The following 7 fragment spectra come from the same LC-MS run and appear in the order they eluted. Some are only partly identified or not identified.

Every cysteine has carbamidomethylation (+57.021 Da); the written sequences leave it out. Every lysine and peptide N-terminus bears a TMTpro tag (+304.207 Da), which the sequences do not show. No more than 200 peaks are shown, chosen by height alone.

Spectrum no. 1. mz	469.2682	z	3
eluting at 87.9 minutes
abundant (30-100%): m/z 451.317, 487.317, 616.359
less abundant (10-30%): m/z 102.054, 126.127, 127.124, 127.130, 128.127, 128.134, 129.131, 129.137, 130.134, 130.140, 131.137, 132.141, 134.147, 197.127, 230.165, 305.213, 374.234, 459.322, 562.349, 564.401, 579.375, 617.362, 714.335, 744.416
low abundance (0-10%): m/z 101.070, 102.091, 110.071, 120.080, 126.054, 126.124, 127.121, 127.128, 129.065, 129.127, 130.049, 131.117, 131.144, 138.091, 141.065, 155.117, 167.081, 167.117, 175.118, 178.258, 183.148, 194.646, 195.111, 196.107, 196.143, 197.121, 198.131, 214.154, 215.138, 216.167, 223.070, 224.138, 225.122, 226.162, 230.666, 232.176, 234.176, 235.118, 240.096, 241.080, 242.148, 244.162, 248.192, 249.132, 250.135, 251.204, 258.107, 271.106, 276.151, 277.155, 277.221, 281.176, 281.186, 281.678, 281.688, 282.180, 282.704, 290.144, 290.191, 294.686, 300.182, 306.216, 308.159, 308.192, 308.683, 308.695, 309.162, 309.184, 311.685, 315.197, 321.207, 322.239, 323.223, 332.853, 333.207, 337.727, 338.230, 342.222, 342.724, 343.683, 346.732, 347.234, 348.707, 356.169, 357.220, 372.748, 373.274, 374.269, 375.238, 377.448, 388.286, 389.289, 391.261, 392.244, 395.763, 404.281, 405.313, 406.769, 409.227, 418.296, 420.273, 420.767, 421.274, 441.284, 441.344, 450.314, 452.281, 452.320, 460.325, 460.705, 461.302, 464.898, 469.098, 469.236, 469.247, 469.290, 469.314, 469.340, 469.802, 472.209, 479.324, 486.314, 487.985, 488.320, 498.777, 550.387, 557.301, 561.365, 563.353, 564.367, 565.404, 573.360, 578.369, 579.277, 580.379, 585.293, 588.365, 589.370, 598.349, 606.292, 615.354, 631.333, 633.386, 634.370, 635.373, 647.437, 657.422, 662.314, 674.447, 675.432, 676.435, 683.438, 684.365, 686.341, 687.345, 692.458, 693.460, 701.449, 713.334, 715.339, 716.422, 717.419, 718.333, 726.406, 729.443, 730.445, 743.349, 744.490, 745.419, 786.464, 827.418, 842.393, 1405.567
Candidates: {"S[Phospho]LEAGIK": 0.60}
Peak assignments:
int AG-CO	101.070
imm E	102.054
reporter	126.124
reporter	126.127
reporter	127.121
reporter	127.124
reporter	127.128
reporter	127.130
reporter	128.127
reporter	128.134
int AG	129.065
reporter	129.127
reporter	129.131
reporter	129.137
reporter	130.134
reporter	130.140
reporter	131.137
reporter	131.144
reporter	132.141
reporter	134.147
y1²⁺	226.162
int EAG-H2O	240.096
int AGI	242.148
int EAG	258.107
y2²⁺	282.704
intact tag	305.213
intact tag M+1	306.216
y4²⁺	346.732
y1	451.317
y1 M+1	452.320
b1	472.209
b2-H3PO4	487.317
b2-H3PO4 M+1	488.320
a2	557.301
y2	564.401
y2 M+1	565.404
b2	585.293
b3-H3PO4	616.359
b3-H3PO4 M+1	617.362
y4-H2O	674.447
y4-NH3	675.432
y4-NH3 M+1	676.435
a3	686.341
a3 M+1	687.345
y4	692.458
y4 M+1	693.460
b3	714.335
b3 M+1	715.339
b5-H3PO4	744.416
b5-H3PO4 M+1	745.419
b5	842.393

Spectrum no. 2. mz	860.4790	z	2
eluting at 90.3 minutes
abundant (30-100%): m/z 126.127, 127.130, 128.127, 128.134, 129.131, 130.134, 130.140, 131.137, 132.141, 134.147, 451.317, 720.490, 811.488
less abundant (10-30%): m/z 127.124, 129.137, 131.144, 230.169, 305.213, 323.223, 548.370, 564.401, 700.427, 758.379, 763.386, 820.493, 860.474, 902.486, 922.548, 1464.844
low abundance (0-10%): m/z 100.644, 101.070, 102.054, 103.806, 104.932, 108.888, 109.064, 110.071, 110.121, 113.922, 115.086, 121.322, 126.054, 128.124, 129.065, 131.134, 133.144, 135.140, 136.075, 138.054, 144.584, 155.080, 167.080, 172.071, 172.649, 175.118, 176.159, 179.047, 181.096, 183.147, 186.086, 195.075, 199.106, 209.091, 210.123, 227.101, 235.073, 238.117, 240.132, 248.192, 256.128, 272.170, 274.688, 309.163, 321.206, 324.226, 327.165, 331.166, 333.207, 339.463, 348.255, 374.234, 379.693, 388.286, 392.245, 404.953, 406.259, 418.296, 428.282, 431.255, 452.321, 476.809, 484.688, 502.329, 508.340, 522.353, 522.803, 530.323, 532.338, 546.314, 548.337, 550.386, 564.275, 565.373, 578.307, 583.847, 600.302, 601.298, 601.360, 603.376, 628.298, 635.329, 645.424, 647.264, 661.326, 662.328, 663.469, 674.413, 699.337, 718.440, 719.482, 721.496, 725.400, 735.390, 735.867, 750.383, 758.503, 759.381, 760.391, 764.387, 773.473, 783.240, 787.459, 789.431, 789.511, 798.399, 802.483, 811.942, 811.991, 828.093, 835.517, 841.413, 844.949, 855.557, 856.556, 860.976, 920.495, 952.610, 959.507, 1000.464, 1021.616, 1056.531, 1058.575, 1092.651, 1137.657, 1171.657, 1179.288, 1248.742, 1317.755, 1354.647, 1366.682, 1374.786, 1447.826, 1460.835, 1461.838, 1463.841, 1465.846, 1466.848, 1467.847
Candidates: {"S[Phospho]GVAVSDGVIK": 0.99}
Cleavages seen: 9 of 10
Peak assignments:
reporter	126.127
reporter	127.124
reporter	127.130
reporter	128.124
reporter	128.127
reporter	128.134
reporter	129.131
reporter	129.137
reporter	130.134
reporter	130.140
reporter	131.134
reporter	131.137
reporter	131.144
reporter	132.141
reporter	133.144
reporter	134.147
intact tag	305.213
b2-H3PO4	431.255
y1	451.317
y1 M+1	452.321
b3-H3PO4	530.323
y2	564.401
a3	600.302
b4-H3PO4	601.360
b3	628.298
y3	663.469
b4	699.337
b5-H3PO4	700.427
y4	720.490
y4 M+1	721.496
b6-H3PO4	787.459
b5	798.399
precursor-H3PO4²⁺	811.488
precursor-H3PO4²⁺ M+1	811.991
y5	835.517
precursor²⁺	860.474
precursor²⁺ M+1	860.976
b7-H3PO4	902.486
y6	922.548
b8-H3PO4	959.507
b7	1000.464
y7	1021.616
b9-H3PO4	1058.575
y8	1092.651
b10-H3PO4	1171.657
y10	1248.742

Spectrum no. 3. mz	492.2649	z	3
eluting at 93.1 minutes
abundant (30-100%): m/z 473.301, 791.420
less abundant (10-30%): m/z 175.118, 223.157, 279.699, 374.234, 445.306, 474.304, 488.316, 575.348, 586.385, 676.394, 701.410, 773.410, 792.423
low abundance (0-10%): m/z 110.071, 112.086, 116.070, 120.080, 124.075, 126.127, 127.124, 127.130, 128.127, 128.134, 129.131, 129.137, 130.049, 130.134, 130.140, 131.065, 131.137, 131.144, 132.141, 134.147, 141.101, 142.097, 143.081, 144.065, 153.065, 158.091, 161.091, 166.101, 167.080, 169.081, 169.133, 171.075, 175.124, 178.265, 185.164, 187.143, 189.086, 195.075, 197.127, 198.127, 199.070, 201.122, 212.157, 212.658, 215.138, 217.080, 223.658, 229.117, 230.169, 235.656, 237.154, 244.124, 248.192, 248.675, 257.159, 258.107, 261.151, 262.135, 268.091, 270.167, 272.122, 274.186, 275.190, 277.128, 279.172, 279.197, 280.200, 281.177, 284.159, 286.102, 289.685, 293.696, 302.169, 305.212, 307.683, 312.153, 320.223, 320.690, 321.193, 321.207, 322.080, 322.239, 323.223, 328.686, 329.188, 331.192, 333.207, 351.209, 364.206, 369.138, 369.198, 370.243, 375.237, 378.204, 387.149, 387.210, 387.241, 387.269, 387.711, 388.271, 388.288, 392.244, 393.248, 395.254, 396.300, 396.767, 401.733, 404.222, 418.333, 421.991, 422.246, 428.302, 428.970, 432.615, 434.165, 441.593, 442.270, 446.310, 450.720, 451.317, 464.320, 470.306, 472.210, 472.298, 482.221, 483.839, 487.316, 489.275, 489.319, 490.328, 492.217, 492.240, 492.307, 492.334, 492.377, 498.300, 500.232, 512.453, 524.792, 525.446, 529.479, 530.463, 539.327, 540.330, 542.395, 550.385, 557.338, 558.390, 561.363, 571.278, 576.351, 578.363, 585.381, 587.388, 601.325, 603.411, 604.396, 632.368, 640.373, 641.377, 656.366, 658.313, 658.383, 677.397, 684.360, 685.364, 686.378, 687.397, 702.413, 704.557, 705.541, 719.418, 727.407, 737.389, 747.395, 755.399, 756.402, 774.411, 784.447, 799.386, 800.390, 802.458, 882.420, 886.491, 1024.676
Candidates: {"S[Phospho]VIDTSTIVR": 0.99}
Cleavages seen: 9 of 9
Peak assignments:
imm R-NH3	112.086
reporter	126.127
reporter	127.124
reporter	127.130
reporter	128.127
reporter	128.134
reporter	129.131
reporter	129.137
reporter	130.134
reporter	130.140
reporter	131.137
reporter	131.144
reporter	132.141
reporter	134.147
y1-NH3	158.091
int TS-CO	161.091
int TS-H2O	171.075
y1	175.118
int TI-CO	187.143
int TS	189.086
int TI-H2O	197.127
int DT-H2O	199.070
int ID-CO	201.122
int TI	215.138
int DT	217.080
int ID	229.117
y4-H2O²⁺	235.656
y2-NH3	257.159
y2	274.186
y2 M+1	275.190
y5-H2O²⁺	279.172
int STI-H2O	284.159
int STI	302.169
intact tag	305.212
y3-NH3	370.243
y7-H2O²⁺	387.210
y3	387.269
y7-H2O²⁺ M+1	387.711
y3 M+1	388.271
y4-H2O	470.306
b1	472.210
b2-H3PO4	473.301
b2-H3PO4 M+1	474.304
y4	488.316
y4 M+1	489.319
y5-H2O	557.338
b2	571.278
y5	575.348
y5 M+1	576.351
b3-H3PO4	586.385
b3-H3PO4 M+1	587.388
a3	656.366
y6-H2O	658.383
y6	676.394
y6 M+1	677.397
b3	684.360
b3 M+1	685.364
b4-H3PO4	701.410
b4-H3PO4 M+1	702.413
y7-H2O	773.410
y7-H2O M+1	774.411
y7	791.420
y7 M+1	792.423
b4	799.386
b4 M+1	800.390
b5-H3PO4	802.458
b5-H2O	882.420
y8-H2O	886.491

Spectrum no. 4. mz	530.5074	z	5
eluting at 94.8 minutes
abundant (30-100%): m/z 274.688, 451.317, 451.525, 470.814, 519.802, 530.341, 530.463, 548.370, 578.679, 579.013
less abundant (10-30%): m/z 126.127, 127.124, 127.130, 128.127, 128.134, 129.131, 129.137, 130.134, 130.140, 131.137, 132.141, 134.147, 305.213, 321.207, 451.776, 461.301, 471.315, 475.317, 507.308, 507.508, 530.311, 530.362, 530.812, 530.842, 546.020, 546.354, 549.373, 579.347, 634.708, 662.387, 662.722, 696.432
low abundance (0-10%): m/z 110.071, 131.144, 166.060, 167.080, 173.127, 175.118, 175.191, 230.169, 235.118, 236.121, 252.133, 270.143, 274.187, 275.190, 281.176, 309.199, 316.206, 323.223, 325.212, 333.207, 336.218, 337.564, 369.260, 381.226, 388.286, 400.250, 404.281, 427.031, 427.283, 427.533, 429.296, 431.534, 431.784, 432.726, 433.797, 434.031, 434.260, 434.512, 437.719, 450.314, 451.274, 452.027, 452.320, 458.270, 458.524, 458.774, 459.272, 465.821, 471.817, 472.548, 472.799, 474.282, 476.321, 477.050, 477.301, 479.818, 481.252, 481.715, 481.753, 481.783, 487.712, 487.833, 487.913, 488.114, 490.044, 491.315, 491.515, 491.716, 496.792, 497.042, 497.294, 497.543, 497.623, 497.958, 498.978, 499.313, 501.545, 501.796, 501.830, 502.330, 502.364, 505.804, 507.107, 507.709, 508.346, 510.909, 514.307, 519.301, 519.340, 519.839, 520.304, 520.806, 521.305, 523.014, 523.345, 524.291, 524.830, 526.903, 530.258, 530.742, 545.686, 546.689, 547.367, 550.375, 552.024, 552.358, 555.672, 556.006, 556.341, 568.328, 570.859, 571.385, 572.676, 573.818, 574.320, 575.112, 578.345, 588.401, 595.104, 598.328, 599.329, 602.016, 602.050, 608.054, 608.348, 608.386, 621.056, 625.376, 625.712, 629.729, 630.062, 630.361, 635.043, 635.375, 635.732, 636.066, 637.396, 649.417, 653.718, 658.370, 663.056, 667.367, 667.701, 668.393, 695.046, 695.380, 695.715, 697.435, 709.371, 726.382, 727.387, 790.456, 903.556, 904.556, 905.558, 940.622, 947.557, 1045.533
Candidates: {"VAIIRT[Phospho]PPKS[Phospho]PATPK": 0.95}
Cleavages seen: 10 of 14
Peak assignments:
reporter	126.127
reporter	127.124
reporter	127.130
reporter	128.127
reporter	128.134
reporter	129.131
reporter	129.137
reporter	130.134
reporter	130.140
reporter	131.137
reporter	131.144
reporter	132.141
reporter	134.147
int PAT-H2O	252.133
int PAT	270.143
y2²⁺	274.688
y2²⁺ M+1	275.190
intact tag	305.213
y3-H2O²⁺	316.206
y3²⁺	325.212
y5-H2O²⁺	400.250
b1	404.281
b5²⁺	429.296
y1	451.317
b6-H3PO4²⁺	470.814
b6-H3PO4²⁺ M+1	471.315
b6-H3PO4²⁺ M+2	471.817
b2	475.317
b2 M+1	476.321
precursor-H3PO4⁵⁺	510.909
b7-H3PO4²⁺	519.340
b6²⁺	519.802
b7-H3PO4²⁺ M+1	519.839
b6²⁺ M+1	520.304
b6²⁺ M+2	520.806
b6²⁺ M+3	521.305
precursor-H2O⁵⁺	526.903
y2-H2O	530.362
y2	548.370
y2 M+1	549.373
y2 M+2	550.375
b9³⁺	555.672
b9³⁺ M+1	556.006
b9³⁺ M+2	556.341
b7²⁺	568.328
b3	588.401
y3	649.417
b12³⁺	667.367
b12³⁺ M+1	667.701
b6-H3PO4	940.622

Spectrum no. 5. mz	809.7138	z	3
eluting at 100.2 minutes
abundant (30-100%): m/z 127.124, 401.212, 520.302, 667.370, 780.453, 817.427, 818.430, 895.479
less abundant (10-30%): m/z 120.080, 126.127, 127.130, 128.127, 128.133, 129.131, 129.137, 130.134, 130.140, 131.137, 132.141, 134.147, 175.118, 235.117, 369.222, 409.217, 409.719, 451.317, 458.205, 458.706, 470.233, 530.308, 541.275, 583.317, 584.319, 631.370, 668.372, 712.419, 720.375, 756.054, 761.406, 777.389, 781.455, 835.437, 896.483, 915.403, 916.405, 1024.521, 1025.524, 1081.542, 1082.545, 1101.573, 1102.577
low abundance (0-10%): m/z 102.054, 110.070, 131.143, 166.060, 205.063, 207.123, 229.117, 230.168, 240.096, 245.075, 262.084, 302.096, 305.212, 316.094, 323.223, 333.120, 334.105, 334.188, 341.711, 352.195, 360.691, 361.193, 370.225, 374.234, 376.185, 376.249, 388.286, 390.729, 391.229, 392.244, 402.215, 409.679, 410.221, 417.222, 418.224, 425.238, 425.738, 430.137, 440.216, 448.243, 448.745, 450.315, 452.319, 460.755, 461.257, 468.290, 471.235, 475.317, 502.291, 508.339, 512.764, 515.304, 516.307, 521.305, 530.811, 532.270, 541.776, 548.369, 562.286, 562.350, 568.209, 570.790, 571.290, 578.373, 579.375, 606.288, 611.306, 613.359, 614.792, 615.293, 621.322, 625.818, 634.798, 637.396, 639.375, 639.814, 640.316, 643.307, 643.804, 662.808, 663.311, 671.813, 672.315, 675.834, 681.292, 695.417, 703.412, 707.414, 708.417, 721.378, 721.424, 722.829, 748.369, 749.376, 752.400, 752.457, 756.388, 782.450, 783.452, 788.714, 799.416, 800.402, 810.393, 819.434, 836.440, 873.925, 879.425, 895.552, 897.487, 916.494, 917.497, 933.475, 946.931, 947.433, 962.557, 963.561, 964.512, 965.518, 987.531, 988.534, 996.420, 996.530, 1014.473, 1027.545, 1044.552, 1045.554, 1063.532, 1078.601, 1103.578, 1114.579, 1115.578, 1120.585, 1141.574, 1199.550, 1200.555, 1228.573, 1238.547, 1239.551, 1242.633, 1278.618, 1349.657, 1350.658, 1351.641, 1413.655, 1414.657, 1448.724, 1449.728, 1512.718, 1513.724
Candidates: {"SQFLDEGM[Oxidation]GGAVPHLS[Phospho]PER": 0.99}
Cleavages seen: 15 of 18
Peak assignments:
imm E	102.054
imm H	110.070
imm F	120.080
reporter	126.127
reporter	127.124
reporter	127.130
reporter	128.127
reporter	128.133
reporter	129.131
reporter	129.137
reporter	130.134
reporter	130.140
reporter	131.137
reporter	131.143
reporter	132.141
reporter	134.147
y1	175.118
int GM[Oxidation]	205.063
int PH-CO	207.123
int LD	229.117
int PH	235.117
int DE	245.075
int GM[Oxidation]G	262.084
int DEG	302.096
intact tag	305.212
int EGM[Oxidation]-H2O	316.094
int M[Oxidation]GGA	333.120
int EGM[Oxidation]	334.105
int VPH	334.188
y6-H3PO4²⁺	360.691
y6-H3PO4²⁺ M+1	361.193
int FLD	376.185
b1	392.244
y3	401.212
y3 M+1	402.215
y7-H3PO4²⁺	409.217
y6²⁺	409.679
y7-H3PO4²⁺ M+1	409.719
y7-H3PO4²⁺ M+2	410.221
y7²⁺	458.205
y7²⁺ M+1	458.706
y4-H3PO4	470.233
y4-H3PO4 M+1	471.235
b2-H2O	502.291
b2	520.302
b2 M+1	521.305
y4	568.209
y5-H3PO4	583.317
y5-H3PO4 M+1	584.319
a3	639.375
b3	667.370
b3 M+1	668.372
y5	681.292
y6-H3PO4	720.375
y6-H3PO4 M+1	721.378
a4	752.457
b4	780.453
b4 M+1	781.455
y7-H3PO4	817.427
y7-H3PO4 M+1	818.430
y7-H3PO4 M+2	819.434
b14²⁺	873.925
b5	895.479
b5 M+1	896.483
b5 M+2	897.487
y7	915.403
y7 M+1	916.405
y8-H3PO4	916.494
y8-H3PO4 M+1	917.497
y9-H3PO4	987.531
y9-H3PO4 M+1	988.534
a6	996.530
y8	1014.473
b6	1024.521
b6 M+1	1025.524
y10-H3PO4	1044.552
y10-H3PO4 M+1	1045.554
b7-H2O	1063.532
b7	1081.542
b7 M+1	1082.545
y11-H3PO4	1101.573
y11-H3PO4 M+1	1102.577
y11-H3PO4 M+2	1103.578
y11	1199.550
y11 M+1	1200.555
b8	1228.573
b10-CH4SO	1278.618
b11-CH4SO	1349.657
b11-CH4SO M+1	1350.658
b11	1413.655
b11 M+1	1414.657
b12-CH4SO	1448.724
b12-CH4SO M+1	1449.728
b12	1512.718
b12 M+1	1513.724

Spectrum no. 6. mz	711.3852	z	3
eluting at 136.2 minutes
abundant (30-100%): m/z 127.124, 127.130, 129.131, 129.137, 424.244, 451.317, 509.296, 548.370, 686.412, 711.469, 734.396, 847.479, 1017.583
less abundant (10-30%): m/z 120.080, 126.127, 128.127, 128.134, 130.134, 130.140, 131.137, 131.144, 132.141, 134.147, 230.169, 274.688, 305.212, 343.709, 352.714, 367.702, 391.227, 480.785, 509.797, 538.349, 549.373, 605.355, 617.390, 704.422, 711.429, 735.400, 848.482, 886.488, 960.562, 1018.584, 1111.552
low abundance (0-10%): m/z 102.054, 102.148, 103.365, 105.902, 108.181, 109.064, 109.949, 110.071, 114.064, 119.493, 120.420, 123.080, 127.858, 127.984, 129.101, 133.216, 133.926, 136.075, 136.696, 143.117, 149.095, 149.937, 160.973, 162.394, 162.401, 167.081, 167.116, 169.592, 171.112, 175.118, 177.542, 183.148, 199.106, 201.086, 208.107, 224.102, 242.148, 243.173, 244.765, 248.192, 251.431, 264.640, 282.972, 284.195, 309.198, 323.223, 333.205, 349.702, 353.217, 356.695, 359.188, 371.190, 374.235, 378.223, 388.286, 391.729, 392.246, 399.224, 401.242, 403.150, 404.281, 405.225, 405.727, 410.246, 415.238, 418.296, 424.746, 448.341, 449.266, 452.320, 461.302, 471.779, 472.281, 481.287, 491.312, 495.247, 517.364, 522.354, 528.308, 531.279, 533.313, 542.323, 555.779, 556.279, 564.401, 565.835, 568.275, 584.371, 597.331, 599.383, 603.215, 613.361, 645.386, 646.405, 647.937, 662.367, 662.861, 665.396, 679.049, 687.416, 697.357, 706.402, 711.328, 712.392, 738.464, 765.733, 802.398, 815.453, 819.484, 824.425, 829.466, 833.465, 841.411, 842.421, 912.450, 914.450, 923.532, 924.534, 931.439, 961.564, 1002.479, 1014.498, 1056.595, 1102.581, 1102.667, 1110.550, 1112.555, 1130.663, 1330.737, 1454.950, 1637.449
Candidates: {"SVNEILGLAESS[Phospho]PK": 0.99}
Cleavages seen: 12 of 13
Peak assignments:
imm E	102.054
reporter	126.127
reporter	127.124
reporter	127.130
reporter	128.127
reporter	128.134
reporter	129.131
reporter	129.137
reporter	130.134
reporter	130.140
reporter	131.137
reporter	131.144
reporter	132.141
reporter	134.147
int LG-CO	143.117
int LG	171.112
int AE	201.086
int GLA	242.148
y2²⁺	274.688
int ILG	284.195
intact tag	305.212
y3-H3PO4²⁺	309.198
y4-H3PO4²⁺	352.714
y4-H3PO4²⁺ M+1	353.217
int GLAE	371.190
b1	392.246
y1	451.317
y1 M+1	452.320
b2	491.312
y7-H3PO4²⁺	509.296
y7-H3PO4²⁺ M+1	509.797
y2	548.370
y2 M+1	549.373
b3	605.355
y3-H3PO4	617.390
y3-H2O	697.357
y4-H3PO4	704.422
a4	706.402
b4	734.396
b4 M+1	735.400
y4	802.398
a5	819.484
b5-H2O	829.466
y5-H3PO4	833.465
b5	847.479
b5 M+1	848.482
y5	931.439
b6	960.562
b6 M+1	961.564
y6	1002.479
b7	1017.583
b7 M+1	1018.584
a8	1102.667
b8	1130.663
b10	1330.737

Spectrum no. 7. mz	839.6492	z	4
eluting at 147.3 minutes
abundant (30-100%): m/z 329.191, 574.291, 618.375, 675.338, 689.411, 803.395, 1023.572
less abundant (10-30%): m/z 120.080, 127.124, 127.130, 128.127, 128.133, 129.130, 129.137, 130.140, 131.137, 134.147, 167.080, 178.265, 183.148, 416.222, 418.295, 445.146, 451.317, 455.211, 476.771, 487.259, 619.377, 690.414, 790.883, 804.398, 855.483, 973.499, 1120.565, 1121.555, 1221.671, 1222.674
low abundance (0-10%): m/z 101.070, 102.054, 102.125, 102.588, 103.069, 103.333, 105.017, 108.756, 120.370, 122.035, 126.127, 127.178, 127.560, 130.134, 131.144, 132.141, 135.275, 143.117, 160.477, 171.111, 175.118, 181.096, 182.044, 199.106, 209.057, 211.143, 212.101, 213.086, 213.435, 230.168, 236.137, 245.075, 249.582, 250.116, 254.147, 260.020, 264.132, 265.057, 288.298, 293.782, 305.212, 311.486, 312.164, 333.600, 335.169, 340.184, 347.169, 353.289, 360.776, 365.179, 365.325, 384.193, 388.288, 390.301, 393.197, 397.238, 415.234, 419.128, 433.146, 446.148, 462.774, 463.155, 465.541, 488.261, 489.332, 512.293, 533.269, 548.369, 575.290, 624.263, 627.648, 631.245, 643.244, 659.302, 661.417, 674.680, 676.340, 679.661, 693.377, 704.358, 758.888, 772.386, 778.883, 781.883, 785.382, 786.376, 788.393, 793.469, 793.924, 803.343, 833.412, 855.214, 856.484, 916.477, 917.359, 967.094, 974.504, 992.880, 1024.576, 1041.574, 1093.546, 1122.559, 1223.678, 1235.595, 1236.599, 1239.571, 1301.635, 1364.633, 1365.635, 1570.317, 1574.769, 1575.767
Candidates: {"LAEAPS[Phospho]PAPTPS[Phospho]PTPLEDFGLQTSASPGR": 0.65, "LAEAPS[Phospho]PAPTPSPT[Phospho]PLEDFGLQTSASPGR": 0.30}
Peak assignments (best match):
imm Q	101.070
imm E	102.054
imm F	120.080
reporter	126.127
reporter	127.124
reporter	127.130
reporter	128.127
reporter	128.133
reporter	129.130
reporter	129.137
reporter	130.134
reporter	130.140
reporter	131.137
reporter	131.144
reporter	132.141
reporter	134.147
int GL-CO	143.117
int GL	171.111
y1	175.118
int PT-H2O	181.096
int PL-CO	183.148
int PT	199.106
int PL	211.143
int ED	245.075
int PS[Phospho]	265.057
intact tag	305.212
y3-NH3	312.164
y3	329.191
int PLE	340.184
a1	390.301
y8-H2O²⁺	393.197
y4	416.222
b1	418.295
int APS[Phospho]P	433.146
int PLED	455.211
int PTPS[Phospho]	463.155
y5	487.259
y5 M+1	488.261
b2	489.332
y6	574.291
y6 M+1	575.290
b3	618.375
b3 M+1	619.377
int PS[Phospho]PAPT	631.245
int PLEDFG	659.302
a4	661.417
y7	675.338
y7 M+1	676.340
b4	689.411
b4 M+1	690.414
y15-H2O²⁺	778.883
y8-H2O	785.382
y8-NH3	786.376
y8	803.395
y8 M+1	804.398
b6-H3PO4	855.483
b6-H3PO4 M+1	856.484
y9	916.477
y10	973.499
y10 M+1	974.504
b8-H3PO4	1023.572
b8-H3PO4 M+1	1024.576
y11	1120.565
b8	1121.555
b8 M+1	1122.559
b10-H3PO4	1221.671
b10-H3PO4 M+1	1222.674
b10-H3PO4 M+2	1223.678
y12	1235.595
y12 M+1	1236.599
b10-H2O	1301.635
y13	1364.633
y13 M+1	1365.635
y15	1574.769
y15 M+1	1575.767

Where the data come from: Digestion protease: trypsin. Fragmentation type: HCD.